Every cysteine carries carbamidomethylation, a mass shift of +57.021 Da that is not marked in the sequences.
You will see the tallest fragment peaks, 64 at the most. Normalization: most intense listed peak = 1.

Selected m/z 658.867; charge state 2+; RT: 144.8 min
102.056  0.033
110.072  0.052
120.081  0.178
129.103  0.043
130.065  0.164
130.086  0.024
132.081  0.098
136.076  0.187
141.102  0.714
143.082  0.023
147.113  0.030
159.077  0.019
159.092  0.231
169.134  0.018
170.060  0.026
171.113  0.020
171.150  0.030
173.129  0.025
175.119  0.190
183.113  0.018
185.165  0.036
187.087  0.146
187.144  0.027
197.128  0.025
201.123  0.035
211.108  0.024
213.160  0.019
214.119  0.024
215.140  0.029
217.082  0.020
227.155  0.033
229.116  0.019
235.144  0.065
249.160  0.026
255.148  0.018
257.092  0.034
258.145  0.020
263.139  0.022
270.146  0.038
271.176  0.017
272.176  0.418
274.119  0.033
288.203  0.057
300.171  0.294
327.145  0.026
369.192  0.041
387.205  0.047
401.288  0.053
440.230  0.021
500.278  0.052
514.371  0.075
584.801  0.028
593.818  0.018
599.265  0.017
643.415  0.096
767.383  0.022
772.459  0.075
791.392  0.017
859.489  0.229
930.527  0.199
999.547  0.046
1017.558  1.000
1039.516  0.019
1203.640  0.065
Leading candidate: IWSASEELLLR 99%
Mods: none
Formula: C60H97N15O18
Calculated mass: 1315.7136 Da
Bonds covered: 10 of 10
Source protein: Ras GTPase-activating-like protein IQGAP2 (IQGAP2, Q13576)
Location: 656-666
Neutral mass: 1315.719 Da
Peak annotations: [(102.056, "imm. E"), (159.077, "internal SA"), (159.092, "imm. W"), (175.119, "y1"), (217.082, "internal SE"), (271.176, "y2-NH3"), (272.176, "a2"), (274.119, "internal WS"), (288.203, "y2"), (300.171, "b2"), (369.192, "b3-H2O"), (387.205, "b3"), (401.288, "y3"), (440.230, "b4-H2O"), (500.278, "y9-H2O²⁺"), (514.371, "y4"), (643.415, "y5"), (772.459, "y6"), (859.489, "y7"), (930.527, "y8"), (999.547, "y9-H2O"), (1017.558, "y9"), (1203.640, "y10")]

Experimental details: Material from Homo sapiens was analysed. Sample conditions: method: Q Exactive, LC-MS/MS. The fragments were produced by HCD.